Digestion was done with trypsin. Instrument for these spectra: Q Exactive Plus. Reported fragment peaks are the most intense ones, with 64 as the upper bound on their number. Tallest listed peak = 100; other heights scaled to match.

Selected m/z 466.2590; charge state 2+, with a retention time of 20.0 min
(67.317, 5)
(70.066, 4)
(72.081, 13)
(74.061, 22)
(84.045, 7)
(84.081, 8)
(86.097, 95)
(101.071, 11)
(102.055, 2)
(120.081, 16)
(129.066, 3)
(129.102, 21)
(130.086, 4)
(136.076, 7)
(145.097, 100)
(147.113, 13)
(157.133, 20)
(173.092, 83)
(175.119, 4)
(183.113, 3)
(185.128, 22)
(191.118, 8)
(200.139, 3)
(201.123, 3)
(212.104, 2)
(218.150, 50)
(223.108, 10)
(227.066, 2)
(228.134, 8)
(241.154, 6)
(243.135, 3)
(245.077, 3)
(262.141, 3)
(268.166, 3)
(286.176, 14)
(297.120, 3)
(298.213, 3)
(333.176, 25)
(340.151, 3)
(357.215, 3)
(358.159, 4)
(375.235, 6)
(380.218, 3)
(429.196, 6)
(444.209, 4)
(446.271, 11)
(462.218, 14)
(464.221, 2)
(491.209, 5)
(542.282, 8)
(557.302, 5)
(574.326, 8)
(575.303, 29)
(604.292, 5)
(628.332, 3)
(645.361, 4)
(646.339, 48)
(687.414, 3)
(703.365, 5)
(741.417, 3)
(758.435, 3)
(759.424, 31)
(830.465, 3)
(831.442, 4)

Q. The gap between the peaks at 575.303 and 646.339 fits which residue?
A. Peak-to-peak difference 71.036; matches alanine (A), residue mass 71.037.

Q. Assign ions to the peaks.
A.
145.097  a2
86.097  imm(L/I)
173.092  b2
218.150  y2
646.339  y6
759.424  y7
575.303  y5
333.176  y3
74.061  a1
185.128  AL internal
129.102  y1-H2O
157.133  AL-CO internal
462.218  y4
286.176  b3
147.113  y1
84.081  imm(K-NH3)
84.045  imm(E-H2O)
429.196  ALEN[Deamidated] internal
358.159  LEN[Deamidated] internal
444.209  y4-H2O
130.086  y1-NH3
200.139  y2-H2O
357.215  b4
201.123  y2-NH3
830.465  y8
245.077  EN[Deamidated] internal
380.218  y7(2+)
268.166  b3-H2O
298.213  LAL internal
243.135  LE internal
628.332  y6-H2O
741.417  y7-H2O
340.151  LEN[Deamidated]-H2O internal
227.066  EN[Deamidated]-H2O internal
102.055  imm(E)

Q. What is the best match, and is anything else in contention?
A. TALALEN[Deamidated]AK
Assignment confidence: 0.99

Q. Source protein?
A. Neuropeptide (NEZAVI_LOCUS10464, A0A9P0HGL9), residues 106 to 114.

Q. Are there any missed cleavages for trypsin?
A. The peptide contains none.

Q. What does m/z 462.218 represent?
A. mz=462.218; ion=y4; description=the last 4 residues (ENAK), charge 1+